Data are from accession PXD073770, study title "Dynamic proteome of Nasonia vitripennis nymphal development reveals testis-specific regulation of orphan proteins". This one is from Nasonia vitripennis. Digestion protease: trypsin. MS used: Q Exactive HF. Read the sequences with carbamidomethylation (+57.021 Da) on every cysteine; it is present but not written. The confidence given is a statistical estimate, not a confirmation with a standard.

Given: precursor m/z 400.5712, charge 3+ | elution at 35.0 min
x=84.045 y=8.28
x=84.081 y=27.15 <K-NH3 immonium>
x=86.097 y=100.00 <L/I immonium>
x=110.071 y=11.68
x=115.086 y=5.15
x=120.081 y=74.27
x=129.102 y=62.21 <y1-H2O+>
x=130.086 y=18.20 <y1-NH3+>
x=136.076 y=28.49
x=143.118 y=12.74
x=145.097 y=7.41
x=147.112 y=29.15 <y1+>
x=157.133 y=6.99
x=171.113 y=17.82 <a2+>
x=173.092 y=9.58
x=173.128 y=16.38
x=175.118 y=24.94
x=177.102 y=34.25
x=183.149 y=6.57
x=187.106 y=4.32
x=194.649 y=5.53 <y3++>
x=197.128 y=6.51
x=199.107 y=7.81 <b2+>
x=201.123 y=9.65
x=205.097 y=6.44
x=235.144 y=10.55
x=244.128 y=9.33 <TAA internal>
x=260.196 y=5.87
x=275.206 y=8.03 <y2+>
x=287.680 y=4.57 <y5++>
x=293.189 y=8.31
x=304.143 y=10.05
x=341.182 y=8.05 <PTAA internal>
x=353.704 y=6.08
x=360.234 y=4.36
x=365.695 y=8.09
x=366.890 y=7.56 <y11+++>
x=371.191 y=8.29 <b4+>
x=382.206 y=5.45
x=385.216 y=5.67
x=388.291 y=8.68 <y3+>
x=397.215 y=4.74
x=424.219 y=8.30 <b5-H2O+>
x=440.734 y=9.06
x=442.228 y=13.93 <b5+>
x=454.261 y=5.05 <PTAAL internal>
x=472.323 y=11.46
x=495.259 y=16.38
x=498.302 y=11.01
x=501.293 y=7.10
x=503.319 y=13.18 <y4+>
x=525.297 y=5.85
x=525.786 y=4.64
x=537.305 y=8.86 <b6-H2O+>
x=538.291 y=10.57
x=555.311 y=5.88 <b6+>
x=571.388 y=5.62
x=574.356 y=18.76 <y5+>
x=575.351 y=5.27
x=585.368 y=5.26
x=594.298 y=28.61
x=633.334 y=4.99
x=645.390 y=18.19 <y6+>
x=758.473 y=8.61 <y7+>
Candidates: {"TPTAALAADLKK": "very strong, 99%"}
Molecular formula: C53H94N14O17 | Precursor error: -0.3 ppm | Explained intensity: 47% | Bond coverage: 10 of 11 | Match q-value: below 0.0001 | From protein: SUMO-activating enzyme subunit (A0A7M7PYL7) | Residues: 449-460 | Species: Nasonia vitripennis | Order taken from the database: T3-A4